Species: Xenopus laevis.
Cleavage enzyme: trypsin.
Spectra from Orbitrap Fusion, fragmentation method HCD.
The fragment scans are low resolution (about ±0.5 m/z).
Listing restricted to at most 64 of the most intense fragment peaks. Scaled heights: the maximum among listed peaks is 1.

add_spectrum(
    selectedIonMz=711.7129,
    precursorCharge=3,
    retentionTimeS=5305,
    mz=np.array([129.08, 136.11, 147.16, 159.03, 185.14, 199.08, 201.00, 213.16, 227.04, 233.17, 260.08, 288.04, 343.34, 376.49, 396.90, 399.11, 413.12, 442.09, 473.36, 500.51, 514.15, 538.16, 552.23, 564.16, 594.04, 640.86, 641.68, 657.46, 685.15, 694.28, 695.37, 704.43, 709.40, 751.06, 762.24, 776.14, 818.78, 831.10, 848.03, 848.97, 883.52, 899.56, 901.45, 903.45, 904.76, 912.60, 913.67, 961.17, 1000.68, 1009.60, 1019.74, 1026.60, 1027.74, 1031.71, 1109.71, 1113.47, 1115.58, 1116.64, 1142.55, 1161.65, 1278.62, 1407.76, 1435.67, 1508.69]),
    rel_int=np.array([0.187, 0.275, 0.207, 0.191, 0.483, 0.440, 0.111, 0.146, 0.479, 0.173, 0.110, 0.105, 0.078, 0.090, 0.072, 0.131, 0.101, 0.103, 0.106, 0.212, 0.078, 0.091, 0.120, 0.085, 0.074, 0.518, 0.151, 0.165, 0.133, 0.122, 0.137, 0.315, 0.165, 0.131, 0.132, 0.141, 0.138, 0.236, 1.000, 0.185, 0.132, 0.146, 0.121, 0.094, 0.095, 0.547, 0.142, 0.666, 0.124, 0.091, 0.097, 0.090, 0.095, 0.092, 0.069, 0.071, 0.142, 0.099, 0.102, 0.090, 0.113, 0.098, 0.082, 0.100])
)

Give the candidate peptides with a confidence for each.
IVPEWTEYDTEIRQLLK (prob. 99%)

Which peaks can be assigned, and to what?
y1-H2O 129.08, imm. Y 136.11, y1 147.16, imm. W 159.03, a2 185.14, b2 213.16, y2 260.08, y15^3+ 640.86, y5 657.46, y11-H2O^2+ 695.37, y11^2+ 704.43, y13^2+ 848.03, y7 899.56, y14-H2O^2+ 903.45, y14^2+ 912.60, y15^2+ 961.17, y8 1000.68, y9 1115.58, y9 M+1 1116.64, y10 1278.62, y11 1407.76, y12 1508.69